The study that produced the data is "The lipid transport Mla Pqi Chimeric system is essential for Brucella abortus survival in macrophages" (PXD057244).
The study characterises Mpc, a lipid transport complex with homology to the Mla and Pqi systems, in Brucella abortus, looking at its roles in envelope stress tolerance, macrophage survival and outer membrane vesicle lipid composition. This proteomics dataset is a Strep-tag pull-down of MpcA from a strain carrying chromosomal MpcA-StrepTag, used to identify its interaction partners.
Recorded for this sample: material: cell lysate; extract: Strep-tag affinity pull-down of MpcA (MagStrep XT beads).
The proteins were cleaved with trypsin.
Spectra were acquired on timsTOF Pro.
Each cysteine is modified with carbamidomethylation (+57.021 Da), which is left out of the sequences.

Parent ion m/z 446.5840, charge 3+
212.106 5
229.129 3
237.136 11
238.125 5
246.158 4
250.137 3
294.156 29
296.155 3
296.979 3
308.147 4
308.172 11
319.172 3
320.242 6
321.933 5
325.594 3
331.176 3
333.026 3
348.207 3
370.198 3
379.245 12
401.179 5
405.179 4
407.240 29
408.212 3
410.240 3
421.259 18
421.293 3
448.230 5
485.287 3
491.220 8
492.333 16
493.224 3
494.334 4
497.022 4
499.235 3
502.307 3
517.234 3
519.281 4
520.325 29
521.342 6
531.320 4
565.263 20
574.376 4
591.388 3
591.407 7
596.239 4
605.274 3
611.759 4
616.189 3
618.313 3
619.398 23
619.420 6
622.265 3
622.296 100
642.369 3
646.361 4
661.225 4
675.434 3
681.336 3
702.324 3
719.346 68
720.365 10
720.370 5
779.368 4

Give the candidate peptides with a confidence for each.
VHGILVPGGFGER, very high

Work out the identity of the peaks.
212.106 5 unknown
229.129 3 unknown
237.136 11 b2
238.125 5 unknown
246.158 4 unknown
250.137 3 unknown
294.156 29 b3
296.155 3 unknown
296.979 3 unknown
308.147 4 unknown
308.172 11 internal HGI
319.172 3 unknown
320.242 6 unknown
321.933 5 unknown
325.594 3 unknown
331.176 3 unknown
333.026 3 unknown
348.207 3 unknown
370.198 3 unknown
379.245 12 a4
401.179 5 unknown
405.179 4 unknown
407.240 29 b4
408.212 3 unknown
410.240 3 unknown
421.259 18 internal HGIL
421.293 3 unknown
448.230 5 unknown
485.287 3 unknown
491.220 8 y4-NH3
492.333 16 a5
493.224 3 unknown
494.334 4 unknown
497.022 4 unknown
499.235 3 unknown
502.307 3 b5-H2O
517.234 3 unknown
519.281 4 unknown
520.325 29 b5
521.342 6 unknown
531.320 4 unknown
565.263 20 unknown
574.376 4 unknown
591.388 3 unknown
591.407 7 unknown
596.239 4 unknown
605.274 3 y6-NH3
611.759 4 unknown
616.189 3 unknown
618.313 3 unknown
619.398 23 b6
619.420 6 unknown
622.265 3 unknown
622.296 100 y6
642.369 3 unknown
646.361 4 unknown
661.225 4 unknown
675.434 3 unknown
681.336 3 unknown
702.324 3 y7-NH3
719.346 68 y7
720.365 10 unknown
720.370 5 unknown
779.368 4 unknown

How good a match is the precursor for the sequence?
The theoretical value, m/z 446.5823, yields a relative error of +3.7 ppm.

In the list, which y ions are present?
y6 and y7.

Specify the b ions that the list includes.
b2, b3, b4, b5 and b6.

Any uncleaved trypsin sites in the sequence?
No missed sites.